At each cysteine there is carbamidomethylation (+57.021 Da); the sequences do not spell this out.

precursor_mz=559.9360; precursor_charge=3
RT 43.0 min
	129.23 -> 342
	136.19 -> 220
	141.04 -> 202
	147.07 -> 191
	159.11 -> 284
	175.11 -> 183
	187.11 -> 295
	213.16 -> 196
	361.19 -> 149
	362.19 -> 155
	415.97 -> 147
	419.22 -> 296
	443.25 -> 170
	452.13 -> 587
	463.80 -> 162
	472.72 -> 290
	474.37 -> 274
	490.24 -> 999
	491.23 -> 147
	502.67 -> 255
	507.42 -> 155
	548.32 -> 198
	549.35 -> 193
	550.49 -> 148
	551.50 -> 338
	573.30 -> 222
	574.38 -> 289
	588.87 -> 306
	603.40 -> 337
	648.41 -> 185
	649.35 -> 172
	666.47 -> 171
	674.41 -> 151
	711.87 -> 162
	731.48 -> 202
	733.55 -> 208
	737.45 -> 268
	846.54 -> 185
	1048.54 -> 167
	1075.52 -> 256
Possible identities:
1) ADEWKVDCAIAGSQK (prob. 99%)
Modified residues: only the fixed ones
Formula: C71H112N20O25S
Calculated monoisotopic mass: 1676.7828 Da
Cleavages seen: 9 of 14
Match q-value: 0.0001
Observed mass: 1676.786 Da
Fragment assignments:
* 129.23 = y1-H2O
* 147.07 = y1
* 187.11 = b2
* 362.19 = y3
* 419.22 = y4
* 490.24 = y5
* 491.23 = y5 isotope
* 502.67 = b8++
* 588.87 = y11++
* 603.40 = y6
* 674.41 = y7
* 737.45 = y13-H2O++
* 1048.54 = y10
* 1075.52 = b9

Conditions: The sample originates from Methylorubrum extorquens PA1. Conditions of this sample: strain: PA1; material: bacterial cells; setting: in planta (Arabidopsis thaliana phyllosphere). For digestion, trypsin was used. Tandem mass spectra were obtained on Orbitrap Fusion by means of HCD fragmentation. The fragment scans are low resolution (about ±0.5 m/z).